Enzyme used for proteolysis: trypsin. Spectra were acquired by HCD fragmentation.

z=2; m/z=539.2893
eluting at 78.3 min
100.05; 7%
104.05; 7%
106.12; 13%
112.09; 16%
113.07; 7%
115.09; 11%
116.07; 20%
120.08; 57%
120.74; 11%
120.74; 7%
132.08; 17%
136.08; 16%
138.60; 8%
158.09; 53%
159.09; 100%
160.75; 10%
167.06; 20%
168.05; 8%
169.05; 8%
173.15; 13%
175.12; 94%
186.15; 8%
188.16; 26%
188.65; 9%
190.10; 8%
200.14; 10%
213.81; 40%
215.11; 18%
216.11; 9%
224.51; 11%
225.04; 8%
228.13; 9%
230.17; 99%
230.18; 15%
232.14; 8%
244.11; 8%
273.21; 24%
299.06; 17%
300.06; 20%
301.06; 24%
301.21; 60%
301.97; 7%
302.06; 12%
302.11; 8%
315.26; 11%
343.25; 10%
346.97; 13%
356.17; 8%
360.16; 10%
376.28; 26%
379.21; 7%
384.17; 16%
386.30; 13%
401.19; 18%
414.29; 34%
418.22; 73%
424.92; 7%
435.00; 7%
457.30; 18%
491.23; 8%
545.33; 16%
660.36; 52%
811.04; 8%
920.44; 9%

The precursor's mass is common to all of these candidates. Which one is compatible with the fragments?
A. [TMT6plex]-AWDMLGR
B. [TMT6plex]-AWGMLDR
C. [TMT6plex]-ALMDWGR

C

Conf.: high
Interpreted peaks:
- 104.05: imm. M
- 112.09: imm. R-NH3
- 158.09: y1-NH3
- 159.09: imm. W
- 175.12: y1
- 215.11: y2-NH3
- 216.11: internal-WG-CO
- 230.17: whole tag
- 232.14: y2
- 244.11: internal-WG
- 273.21: a1
- 301.21: b1
- 302.11: internal-DW
- 360.16: internal-LMD
- 386.30: a2
- 401.19: y3-NH3
- 414.29: b2
- 418.22: y3
- 545.33: b3
- 660.36: b4